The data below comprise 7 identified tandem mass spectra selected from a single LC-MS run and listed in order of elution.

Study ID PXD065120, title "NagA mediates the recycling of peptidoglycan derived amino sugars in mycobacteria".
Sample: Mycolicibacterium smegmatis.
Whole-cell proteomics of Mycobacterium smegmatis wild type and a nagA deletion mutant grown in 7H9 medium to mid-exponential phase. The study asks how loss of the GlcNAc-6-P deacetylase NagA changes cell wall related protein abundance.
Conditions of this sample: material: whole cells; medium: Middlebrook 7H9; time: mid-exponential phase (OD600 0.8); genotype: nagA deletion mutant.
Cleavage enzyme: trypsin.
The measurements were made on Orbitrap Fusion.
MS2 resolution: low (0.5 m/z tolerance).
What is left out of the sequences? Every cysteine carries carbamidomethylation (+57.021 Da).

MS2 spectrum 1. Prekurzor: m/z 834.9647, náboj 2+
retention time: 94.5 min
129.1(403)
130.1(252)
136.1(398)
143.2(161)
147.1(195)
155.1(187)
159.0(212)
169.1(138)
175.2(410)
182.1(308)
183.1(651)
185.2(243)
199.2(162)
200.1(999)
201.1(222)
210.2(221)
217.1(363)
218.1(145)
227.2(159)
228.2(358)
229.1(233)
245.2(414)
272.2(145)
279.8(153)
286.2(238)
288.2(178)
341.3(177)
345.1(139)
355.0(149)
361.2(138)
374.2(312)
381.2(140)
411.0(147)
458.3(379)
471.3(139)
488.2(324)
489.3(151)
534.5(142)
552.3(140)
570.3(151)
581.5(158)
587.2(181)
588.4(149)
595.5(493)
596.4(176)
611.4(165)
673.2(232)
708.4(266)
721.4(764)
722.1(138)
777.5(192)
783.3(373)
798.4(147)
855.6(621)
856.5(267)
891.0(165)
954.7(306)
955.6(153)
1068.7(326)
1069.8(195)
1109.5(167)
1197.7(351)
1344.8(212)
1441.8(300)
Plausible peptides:
1. QVPFENVFLHGLIR - 0.99
Elemental formula: C79H121N21O19; Protein: Valine--tRNA ligase (valS, I7G5N8); Residues: 521-534
Peak labels:
129.1(403) ?
130.1(252) ?
136.1(398) ?
143.2(161) ?
147.1(195) ?
155.1(187) ?
159.0(212) ?
169.1(138) ?
175.2(410) y1
182.1(308) ?
183.1(651) ?
185.2(243) ?
199.2(162) ?
200.1(999) a2
201.1(222) ?
210.2(221) b2-H2O
217.1(363) ?
218.1(145) ?
227.2(159) ?
228.2(358) b2
229.1(233) ?
245.2(414) ?
272.2(145) ?
279.8(153) ?
286.2(238) ?
288.2(178) y2
341.3(177) ?
345.1(139) ?
355.0(149) ?
361.2(138) ?
374.2(312) ?
381.2(140) ?
411.0(147) ?
458.3(379) y4
471.3(139) ?
488.2(324) ?
489.3(151) ?
534.5(142) ?
552.3(140) ?
570.3(151) ?
581.5(158) ?
587.2(181) ?
588.4(149) ?
595.5(493) y5
596.4(176) y5 13C
611.4(165) ?
673.2(232) ?
708.4(266) y6
721.4(764) y12++
722.1(138) ?
777.5(192) ?
783.3(373) ?
798.4(147) ?
855.6(621) y7
856.5(267) y7 13C
891.0(165) ?
954.7(306) y8
955.6(153) y8 13C
1068.7(326) y9
1069.8(195) y9 13C
1109.5(167) ?
1197.7(351) y10
1344.8(212) y11
1441.8(300) y12

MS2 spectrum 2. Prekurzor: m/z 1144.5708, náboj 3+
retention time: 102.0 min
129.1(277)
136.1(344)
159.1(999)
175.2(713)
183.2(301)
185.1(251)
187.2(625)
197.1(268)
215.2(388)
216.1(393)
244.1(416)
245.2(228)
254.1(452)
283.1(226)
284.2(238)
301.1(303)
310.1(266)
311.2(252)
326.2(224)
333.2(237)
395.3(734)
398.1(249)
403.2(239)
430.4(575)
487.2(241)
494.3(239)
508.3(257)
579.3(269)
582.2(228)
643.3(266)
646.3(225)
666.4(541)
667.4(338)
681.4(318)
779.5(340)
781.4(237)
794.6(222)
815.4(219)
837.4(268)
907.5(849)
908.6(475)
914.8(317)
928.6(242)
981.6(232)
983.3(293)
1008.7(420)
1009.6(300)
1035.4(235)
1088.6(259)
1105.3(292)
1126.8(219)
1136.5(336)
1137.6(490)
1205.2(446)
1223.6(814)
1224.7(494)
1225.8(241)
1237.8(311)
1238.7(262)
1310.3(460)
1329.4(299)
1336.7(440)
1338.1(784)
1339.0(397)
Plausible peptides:
1. ITGWGQDGPLAQTAGHDINYLSQTGALSAIGYR - 0.99
Elemental formula: C151H231N43O49; Protein: Alpha-methylacyl-CoA racemase (far, I7G8P8); Residues: 113-145
Peak labels:
129.1(277) ?
136.1(344) imm. Y
159.1(999) imm. W
175.2(713) y1
183.2(301) ?
185.1(251) ?
187.2(625) a2
197.1(268) b2-H2O
215.2(388) b2
216.1(393) ?
244.1(416) a3
245.2(228) ?
254.1(452) ?
283.1(226) ?
284.2(238) ?
301.1(303) ?
310.1(266) ?
311.2(252) ?
326.2(224) ?
333.2(237) ?
395.3(734) y3
398.1(249) ?
403.2(239) ?
430.4(575) ?
487.2(241) ?
494.3(239) ?
508.3(257) y4
579.3(269) y5
582.2(228) ?
643.3(266) b6
646.3(225) ?
666.4(541) y6
667.4(338) ?
681.4(318) ?
779.5(340) y7
781.4(237) ?
794.6(222) ?
815.4(219) b8
837.4(268) ?
907.5(849) y9
908.6(475) y9 13C
914.8(317) ?
928.6(242) ?
981.6(232) ?
983.3(293) ?
1008.7(420) y10
1009.6(300) y10 13C
1035.4(235) ?
1088.6(259) ?
1105.3(292) b21++
1126.8(219) ?
1136.5(336) y11
1137.6(490) ?
1205.2(446) ?
1223.6(814) y12
1224.7(494) ?
1225.8(241) ?
1237.8(311) ?
1238.7(262) ?
1310.3(460) ?
1329.4(299) ?
1336.7(440) y13
1338.1(784) y26++
1339.0(397) ?

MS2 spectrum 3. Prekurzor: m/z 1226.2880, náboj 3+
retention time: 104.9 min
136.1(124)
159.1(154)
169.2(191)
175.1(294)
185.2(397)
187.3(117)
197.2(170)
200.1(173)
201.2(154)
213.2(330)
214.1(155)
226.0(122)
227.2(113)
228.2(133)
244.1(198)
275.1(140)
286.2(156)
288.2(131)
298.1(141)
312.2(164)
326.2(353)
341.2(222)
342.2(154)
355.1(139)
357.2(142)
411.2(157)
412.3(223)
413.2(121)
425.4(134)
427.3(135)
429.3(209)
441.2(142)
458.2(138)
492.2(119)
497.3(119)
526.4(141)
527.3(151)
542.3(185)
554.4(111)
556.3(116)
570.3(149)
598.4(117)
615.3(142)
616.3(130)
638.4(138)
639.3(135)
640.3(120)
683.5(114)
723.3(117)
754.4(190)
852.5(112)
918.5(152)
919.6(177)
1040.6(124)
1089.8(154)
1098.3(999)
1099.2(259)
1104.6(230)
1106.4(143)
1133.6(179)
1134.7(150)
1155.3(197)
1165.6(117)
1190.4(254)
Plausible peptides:
1. VLTDPVETGTATIAIPQDVQAEAHDWPVSLFAER - 0.90
Elemental formula: C164H254N42O54; Protein: acetolactate synthase (MSMEI_4545, I7GDW7); Residues: 196-229
Peak labels:
136.1(124) ?
159.1(154) imm. W
169.2(191) ?
175.1(294) y1
185.2(397) a2
187.3(117) ?
197.2(170) ?
200.1(173) ?
201.2(154) ?
213.2(330) b2
214.1(155) ?
226.0(122) ?
227.2(113) ?
228.2(133) ?
244.1(198) ?
275.1(140) ?
286.2(156) a3 or y2-H2O
288.2(131) ?
298.1(141) ?
312.2(164) ?
326.2(353) ?
341.2(222) ?
342.2(154) ?
355.1(139) ?
357.2(142) y3-H2O
411.2(157) b4-H2O or y7++
412.3(223) ?
413.2(121) ?
425.4(134) ?
427.3(135) ?
429.3(209) b4
441.2(142) ?
458.2(138) ?
492.2(119) ?
497.3(119) ?
526.4(141) b5
527.3(151) ?
542.3(185) ?
554.4(111) ?
556.3(116) ?
570.3(149) ?
598.4(117) ?
615.3(142) ?
616.3(130) ?
638.4(138) ?
639.3(135) ?
640.3(120) ?
683.5(114) ?
723.3(117) ?
754.4(190) b7
852.5(112) ?
918.5(152) y8
919.6(177) ?
1040.6(124) ?
1089.8(154) ?
1098.3(999) y19++
1099.2(259) ?
1104.6(230) y9
1106.4(143) ?
1133.6(179) ?
1134.7(150) ?
1155.3(197) ?
1165.6(117) ?
1190.4(254) y21++

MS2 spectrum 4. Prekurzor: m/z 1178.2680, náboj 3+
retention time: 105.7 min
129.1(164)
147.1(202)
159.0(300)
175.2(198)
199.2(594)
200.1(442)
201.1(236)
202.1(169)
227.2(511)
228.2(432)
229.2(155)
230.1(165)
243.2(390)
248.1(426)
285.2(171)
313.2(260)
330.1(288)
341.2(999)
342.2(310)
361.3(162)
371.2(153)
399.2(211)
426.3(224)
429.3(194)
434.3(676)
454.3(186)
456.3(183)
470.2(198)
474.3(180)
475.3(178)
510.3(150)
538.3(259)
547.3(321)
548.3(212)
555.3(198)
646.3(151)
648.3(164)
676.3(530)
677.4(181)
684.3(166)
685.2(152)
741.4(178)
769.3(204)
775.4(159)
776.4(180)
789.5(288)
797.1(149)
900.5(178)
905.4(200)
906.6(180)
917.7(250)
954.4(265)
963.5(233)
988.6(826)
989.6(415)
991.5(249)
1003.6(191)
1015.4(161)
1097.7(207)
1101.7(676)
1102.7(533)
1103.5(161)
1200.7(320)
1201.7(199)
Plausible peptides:
1. LLNLGNATGHPSFVM(+15.99)SNSFSNQVIAQIELWTK - 0.99
Elemental formula: C158H246N42O48S; Protein: Adenosylhomocysteinase (ahcY, A4ZHR8); Residues: 397-428
Peak labels:
129.1(164) y1-H2O
147.1(202) y1
159.0(300) imm. W
175.2(198) ?
199.2(594) a2
200.1(442) ?
201.1(236) ?
202.1(169) ?
227.2(511) b2
228.2(432) ?
229.2(155) ?
230.1(165) y2-H2O
243.2(390) ?
248.1(426) y2
285.2(171) ?
313.2(260) a3 or b6++
330.1(288) ?
341.2(999) b3
342.2(310) ?
361.3(162) ?
371.2(153) ?
399.2(211) ?
426.3(224) a4
429.3(194) ?
434.3(676) y3
454.3(186) b4
456.3(183) ?
470.2(198) ?
474.3(180) ?
475.3(178) ?
510.3(150) ?
538.3(259) ?
547.3(321) y4
548.3(212) ?
555.3(198) ?
646.3(151) ?
648.3(164) ?
676.3(530) y5
677.4(181) y5 13C
684.3(166) ?
685.2(152) ?
741.4(178) ?
769.3(204) ?
775.4(159) ?
776.4(180) ?
789.5(288) y6
797.1(149) ?
900.5(178) y7-NH3
905.4(200) ?
906.6(180) ?
917.7(250) y7
954.4(265) ?
963.5(233) ?
988.6(826) y8
989.6(415) y8 13C
991.5(249) b10
1003.6(191) ?
1015.4(161) ?
1097.7(207) ?
1101.7(676) y9
1102.7(533) y9 13C
1103.5(161) ?
1200.7(320) y10
1201.7(199) y10 13C

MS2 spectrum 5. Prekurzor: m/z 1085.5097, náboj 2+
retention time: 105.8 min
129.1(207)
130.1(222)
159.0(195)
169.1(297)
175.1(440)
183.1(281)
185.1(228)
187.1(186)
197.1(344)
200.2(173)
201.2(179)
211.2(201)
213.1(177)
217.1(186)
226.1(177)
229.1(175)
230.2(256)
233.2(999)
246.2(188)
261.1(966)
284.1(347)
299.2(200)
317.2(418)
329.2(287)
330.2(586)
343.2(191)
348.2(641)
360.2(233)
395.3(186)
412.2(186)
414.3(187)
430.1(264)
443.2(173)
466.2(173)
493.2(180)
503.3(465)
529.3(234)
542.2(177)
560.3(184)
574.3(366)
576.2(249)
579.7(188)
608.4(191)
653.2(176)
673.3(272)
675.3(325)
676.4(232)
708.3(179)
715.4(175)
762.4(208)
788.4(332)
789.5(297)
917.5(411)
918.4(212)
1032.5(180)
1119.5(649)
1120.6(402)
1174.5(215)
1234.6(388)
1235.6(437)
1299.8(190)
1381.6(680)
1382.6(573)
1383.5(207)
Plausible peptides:
1. M(+15.99)LSLDNVFDSDELTAWAAR - 0.99
Elemental formula: C94H144N24O33S; Protein: DNA ligase A (ligA, A0QUW7); Residues: 97-115
Peak labels:
129.1(207) ?
130.1(222) ?
159.0(195) imm. W
169.1(297) ?
175.1(440) y1
183.1(281) ?
185.1(228) ?
187.1(186) ?
197.1(344) ?
200.2(173) ?
201.2(179) ?
211.2(201) ?
213.1(177) ?
217.1(186) ?
226.1(177) ?
229.1(175) y2-NH3
230.2(256) ?
233.2(999) a2
246.2(188) y2
261.1(966) b2
284.1(347) ?
299.2(200) y3-H2O
317.2(418) y3
329.2(287) ?
330.2(586) b3-H2O
343.2(191) ?
348.2(641) b3
360.2(233) ?
395.3(186) ?
412.2(186) ?
414.3(187) ?
430.1(264) ?
443.2(173) b4-H2O
466.2(173) ?
493.2(180) ?
503.3(465) y4
529.3(234) ?
542.2(177) ?
560.3(184) y10++
574.3(366) y5
576.2(249) b5
579.7(188) ?
608.4(191) ?
653.2(176) ?
673.3(272) b6-NH3
675.3(325) y6
676.4(232) ?
708.3(179) ?
715.4(175) ?
762.4(208) ?
788.4(332) y7
789.5(297) ?
917.5(411) y8
918.4(212) ?
1032.5(180) y9
1119.5(649) y10
1120.6(402) y10 13C
1174.5(215) ?
1234.6(388) y11
1235.6(437) b11-H2O
1299.8(190) ?
1381.6(680) y12
1382.6(573) ?
1383.5(207) ?

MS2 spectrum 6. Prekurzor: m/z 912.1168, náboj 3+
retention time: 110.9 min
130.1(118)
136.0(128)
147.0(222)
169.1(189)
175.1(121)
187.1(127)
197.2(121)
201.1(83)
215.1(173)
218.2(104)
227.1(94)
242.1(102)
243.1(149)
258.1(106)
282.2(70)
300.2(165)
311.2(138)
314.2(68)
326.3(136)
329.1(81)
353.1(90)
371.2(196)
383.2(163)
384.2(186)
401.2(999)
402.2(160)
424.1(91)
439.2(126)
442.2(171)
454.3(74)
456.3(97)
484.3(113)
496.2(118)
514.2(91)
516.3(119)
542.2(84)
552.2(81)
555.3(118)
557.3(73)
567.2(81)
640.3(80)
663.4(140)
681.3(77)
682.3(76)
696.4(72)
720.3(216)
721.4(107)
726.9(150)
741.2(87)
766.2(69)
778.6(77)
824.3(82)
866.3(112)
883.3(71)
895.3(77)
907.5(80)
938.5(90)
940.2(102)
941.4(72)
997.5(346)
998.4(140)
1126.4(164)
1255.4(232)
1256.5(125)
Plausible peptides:
1. GAIELAWTLLTNPVEEGGYGFDPER - 0.99
Elemental formula: C124H184N30O40; Protein: Alanine--tRNA ligase (alaS, A0QWQ4); Residues: 99-123
Peak labels:
130.1(118) ?
136.0(128) imm. Y
147.0(222) ?
169.1(189) ?
175.1(121) y1
187.1(127) ?
197.2(121) ?
201.1(83) y3++
215.1(173) ?
218.2(104) ?
227.1(94) ?
242.1(102) b3
243.1(149) ?
258.1(106) ?
282.2(70) ?
300.2(165) ?
311.2(138) ?
314.2(68) ?
326.3(136) ?
329.1(81) ?
353.1(90) b4-H2O
371.2(196) b4
383.2(163) y3-H2O
384.2(186) y3-NH3
401.2(999) y3
402.2(160) y3 13C
424.1(91) ?
439.2(126) ?
442.2(171) y7++
454.3(74) ?
456.3(97) a5
484.3(113) b5
496.2(118) ?
514.2(91) ?
516.3(119) y4
542.2(84) ?
552.2(81) ?
555.3(118) b6
557.3(73) ?
567.2(81) ?
640.3(80) ?
663.4(140) y5
681.3(77) ?
682.3(76) ?
696.4(72) ?
720.3(216) y6
721.4(107) y6 13C
726.9(150) ?
741.2(87) b7
766.2(69) ?
778.6(77) ?
824.3(82) ?
866.3(112) y7-NH3
883.3(71) y7
895.3(77) ?
907.5(80) ?
938.5(90) ?
940.2(102) ?
941.4(72) ?
997.5(346) y9 or y18++
998.4(140) ?
1126.4(164) y10
1255.4(232) y11
1256.5(125) y11 13C

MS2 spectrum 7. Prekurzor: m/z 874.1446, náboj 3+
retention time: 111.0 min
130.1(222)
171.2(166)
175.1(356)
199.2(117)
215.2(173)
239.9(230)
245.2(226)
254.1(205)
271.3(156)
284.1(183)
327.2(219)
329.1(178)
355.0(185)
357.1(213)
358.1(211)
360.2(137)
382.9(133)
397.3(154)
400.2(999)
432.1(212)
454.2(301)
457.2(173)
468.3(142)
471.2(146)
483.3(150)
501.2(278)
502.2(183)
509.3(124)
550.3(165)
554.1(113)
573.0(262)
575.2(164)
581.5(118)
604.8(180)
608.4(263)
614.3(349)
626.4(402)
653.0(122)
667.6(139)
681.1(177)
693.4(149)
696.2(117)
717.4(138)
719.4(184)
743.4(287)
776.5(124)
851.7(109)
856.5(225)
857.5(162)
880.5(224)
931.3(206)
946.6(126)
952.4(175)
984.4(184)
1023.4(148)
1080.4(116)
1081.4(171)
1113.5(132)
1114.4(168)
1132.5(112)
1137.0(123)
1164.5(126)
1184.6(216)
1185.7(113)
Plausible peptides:
1. VATLAGLPASVLDEVAEQLELTPGAR - 0.90
Elemental formula: C115H194N30O39; Protein: phosphoserine phosphatase (serB, A0QRA0); Residues: 235-260
Peak labels:
130.1(222) ?
171.2(166) b2
175.1(356) y1
199.2(117) ?
215.2(173) ?
239.9(230) ?
245.2(226) ?
254.1(205) ?
271.3(156) ?
284.1(183) ?
327.2(219) ?
329.1(178) ?
355.0(185) ?
357.1(213) ?
358.1(211) ?
360.2(137) ?
382.9(133) ?
397.3(154) ?
400.2(999) y4
432.1(212) ?
454.2(301) ?
457.2(173) ?
468.3(142) ?
471.2(146) ?
483.3(150) ?
501.2(278) y5
502.2(183) ?
509.3(124) ?
550.3(165) ?
554.1(113) ?
573.0(262) ?
575.2(164) ?
581.5(118) ?
604.8(180) b13++
608.4(263) ?
614.3(349) y6
626.4(402) b7
653.0(122) ?
667.6(139) ?
681.1(177) ?
693.4(149) ?
696.2(117) ?
717.4(138) ?
719.4(184) b15++
743.4(287) y7
776.5(124) ?
851.7(109) ?
856.5(225) y8
857.5(162) ?
880.5(224) ?
931.3(206) ?
946.6(126) ?
952.4(175) ?
984.4(184) y9
1023.4(148) ?
1080.4(116) ?
1081.4(171) ?
1113.5(132) y10
1114.4(168) ?
1132.5(112) ?
1137.0(123) ?
1164.5(126) ?
1184.6(216) y11
1185.7(113) y11 13C